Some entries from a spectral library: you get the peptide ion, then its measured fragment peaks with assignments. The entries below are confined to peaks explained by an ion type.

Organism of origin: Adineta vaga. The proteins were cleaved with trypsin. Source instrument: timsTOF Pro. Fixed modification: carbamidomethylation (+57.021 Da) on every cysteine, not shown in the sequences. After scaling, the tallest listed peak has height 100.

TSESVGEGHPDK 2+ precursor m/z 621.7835
217.081[6.3] (SE internal)
300.119[15.6] (b3-H2O)
304.115[9.2] (SES internal)
341.184[4.1] (y3-H2O)
359.193[29.6] (y3)
381.155[13.4] (GEGH internal)
387.151[10.2] (b4-H2O)
405.159[4.4] (b4)
419.710[4.3] (y8²⁺)
486.216[8.6] (b5-H2O)
518.734[13.0] (y10-H2O²⁺)
527.740[13.2] (y10²⁺)
553.272[19.5] (y5)
571.263[2.8] (y11²⁺)
612.783[3.9] (parent-H2O²⁺)
613.282[5.5] (parent-H2O²⁺ isotope)
664.303[8.6] (y6-H2O)
682.316[13.0] (y6)
739.337[100.0] (y7)
838.406[31.3] (y8)
884.371[10.2] (b9)
925.439[39.9] (y9)
1054.485[21.9] (y10)
1141.513[6.8] (y11)
Posterior probability: 99%